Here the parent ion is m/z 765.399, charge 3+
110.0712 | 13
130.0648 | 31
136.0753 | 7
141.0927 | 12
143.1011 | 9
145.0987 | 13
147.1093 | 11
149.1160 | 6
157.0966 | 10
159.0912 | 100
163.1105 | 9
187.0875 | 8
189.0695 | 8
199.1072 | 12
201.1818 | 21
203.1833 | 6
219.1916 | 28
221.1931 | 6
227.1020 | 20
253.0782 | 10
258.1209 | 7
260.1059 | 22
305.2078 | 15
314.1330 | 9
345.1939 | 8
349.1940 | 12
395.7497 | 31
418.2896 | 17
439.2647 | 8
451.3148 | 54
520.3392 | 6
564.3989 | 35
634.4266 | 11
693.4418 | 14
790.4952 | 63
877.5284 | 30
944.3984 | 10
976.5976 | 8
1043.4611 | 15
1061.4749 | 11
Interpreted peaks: 451.3148 (y1), 564.3989 (y2), 693.4418 (y3), 790.4952 (y4), 395.7497 (y4^2), 877.5284 (y5), 439.2647 (y5^2), 976.5976 (y6), 189.0695 (b2), 260.1059 (b3), 1061.4749 (b11), 944.3984 (b10-H2O), 1043.4611 (b11-H2O), 199.1072 (int PE-CO), 227.1020 (int PE), 258.1209 (int WA), 314.1330 (int SPE), 159.0912 (imm W)
Leading candidate: MGAIC[Carbamidomethyl]GLDGSVWAVSPELK[iTRAQ8plex] (99%)
Cleavages seen: 9 of 18
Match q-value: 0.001

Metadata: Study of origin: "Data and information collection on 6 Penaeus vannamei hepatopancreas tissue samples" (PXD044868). Species: Penaeus vannamei. Shrimp (Penaeus vannamei) were injected with dsRNA against interferon regulatory factor (PvIRF) or control EGFP dsRNA, then infected with white spot syndrome virus 12 h later. Hepatopancreas was collected 12 h after infection, pooled into three subgroups per group, and profiled by iTRAQ quantitative proteomics. The proteins had been digested by trypsin. The instrument used was Q Exactive HF.